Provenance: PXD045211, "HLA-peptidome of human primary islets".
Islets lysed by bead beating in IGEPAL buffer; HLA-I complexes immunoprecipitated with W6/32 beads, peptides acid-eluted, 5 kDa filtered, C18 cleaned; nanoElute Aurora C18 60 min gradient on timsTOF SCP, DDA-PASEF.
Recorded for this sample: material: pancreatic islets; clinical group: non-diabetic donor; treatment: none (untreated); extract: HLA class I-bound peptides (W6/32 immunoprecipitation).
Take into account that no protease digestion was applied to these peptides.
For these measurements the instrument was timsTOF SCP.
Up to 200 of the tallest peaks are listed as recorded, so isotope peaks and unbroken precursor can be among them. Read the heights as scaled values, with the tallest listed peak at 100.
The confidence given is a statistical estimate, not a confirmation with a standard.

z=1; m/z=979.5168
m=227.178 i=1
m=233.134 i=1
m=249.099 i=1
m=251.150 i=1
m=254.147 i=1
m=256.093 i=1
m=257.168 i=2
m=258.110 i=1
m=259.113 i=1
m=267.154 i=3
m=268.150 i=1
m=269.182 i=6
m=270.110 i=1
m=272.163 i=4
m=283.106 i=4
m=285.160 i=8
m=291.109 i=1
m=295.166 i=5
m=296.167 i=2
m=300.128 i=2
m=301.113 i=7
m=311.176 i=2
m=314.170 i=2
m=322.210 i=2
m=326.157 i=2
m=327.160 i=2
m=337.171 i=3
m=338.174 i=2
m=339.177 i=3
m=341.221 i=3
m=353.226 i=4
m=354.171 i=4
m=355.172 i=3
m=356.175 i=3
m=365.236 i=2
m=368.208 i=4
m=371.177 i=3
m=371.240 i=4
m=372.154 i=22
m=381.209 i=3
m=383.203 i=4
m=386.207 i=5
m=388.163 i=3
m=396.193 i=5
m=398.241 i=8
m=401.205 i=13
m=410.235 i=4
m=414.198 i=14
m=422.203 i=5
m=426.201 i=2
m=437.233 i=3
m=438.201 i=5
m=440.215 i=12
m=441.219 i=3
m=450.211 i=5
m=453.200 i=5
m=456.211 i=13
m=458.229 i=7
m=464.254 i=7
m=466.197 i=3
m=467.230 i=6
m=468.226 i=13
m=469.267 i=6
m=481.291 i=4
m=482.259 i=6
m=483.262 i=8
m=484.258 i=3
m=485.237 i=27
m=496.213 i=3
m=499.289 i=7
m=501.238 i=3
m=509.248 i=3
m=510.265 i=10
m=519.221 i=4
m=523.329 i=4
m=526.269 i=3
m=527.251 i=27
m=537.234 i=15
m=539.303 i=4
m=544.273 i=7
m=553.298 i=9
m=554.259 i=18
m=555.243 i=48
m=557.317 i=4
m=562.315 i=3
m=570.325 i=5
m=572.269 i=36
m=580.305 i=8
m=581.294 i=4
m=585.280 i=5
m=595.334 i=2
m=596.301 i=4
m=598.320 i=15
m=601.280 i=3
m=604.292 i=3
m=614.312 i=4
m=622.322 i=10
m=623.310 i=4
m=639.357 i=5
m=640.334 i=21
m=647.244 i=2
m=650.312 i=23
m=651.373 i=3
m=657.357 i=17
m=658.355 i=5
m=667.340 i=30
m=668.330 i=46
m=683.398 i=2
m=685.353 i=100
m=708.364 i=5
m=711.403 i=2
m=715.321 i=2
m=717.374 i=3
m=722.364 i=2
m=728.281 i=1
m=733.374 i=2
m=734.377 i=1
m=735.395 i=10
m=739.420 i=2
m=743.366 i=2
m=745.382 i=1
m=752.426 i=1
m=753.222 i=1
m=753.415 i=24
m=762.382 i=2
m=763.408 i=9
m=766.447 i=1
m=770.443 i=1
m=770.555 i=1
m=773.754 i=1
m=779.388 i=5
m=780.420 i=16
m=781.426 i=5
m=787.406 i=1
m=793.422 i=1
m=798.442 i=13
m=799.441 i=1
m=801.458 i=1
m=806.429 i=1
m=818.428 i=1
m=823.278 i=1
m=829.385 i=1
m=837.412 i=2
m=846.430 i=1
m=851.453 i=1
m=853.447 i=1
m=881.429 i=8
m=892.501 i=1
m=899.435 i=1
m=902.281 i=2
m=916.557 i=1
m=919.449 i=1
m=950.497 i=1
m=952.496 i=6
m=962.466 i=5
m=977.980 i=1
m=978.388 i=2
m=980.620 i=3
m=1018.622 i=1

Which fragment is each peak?
b7+: 685.35
b6-NH3+: 555.24
b7-NH3+: 668.33
b6+: 572.27
b7-H2O+: 667.34
int AEGN: 372.15
b6-H2O+: 554.26
a7+: 657.36
b8-H2O+: 780.42
int EGNL: 414.20
b8+: 798.44
b4+: 401.21
b5-H2O+: 440.22
int GNLL: 398.24
int GNL: 285.16
int EGN: 301.11
a6+: 544.27
b5+: 458.23
y6+: 708.36
y7+: 779.39
b8-H2O+ iso1: 781.43
y2+: 295.17
a7+ iso1: 658.36
b4-H2O+: 383.20
int EGN-H2O: 283.11
b3+: 272.16
int NLL: 341.22
b5-H2O+ iso1: 441.22
int LAE: 314.17
y7-NH3+: 762.38
int LAE-H2O: 296.17
b8+ iso1: 799.44
int AEG: 258.11
int LL: 227.18
a8+: 770.44

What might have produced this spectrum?
SLAEGNLLY
Probability: 99%
Alternative assignments: n/a

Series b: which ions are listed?
b3, b4, b5, b6, b7 and b8.

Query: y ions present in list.
y2, y6 and y7.

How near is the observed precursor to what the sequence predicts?
Error in ppm: +7.5 (calculated m/z 979.5095).

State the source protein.
Vacuolar protein sorting-associated protein 37B (VPS37B, Q9H9H4), residues 54 to 62.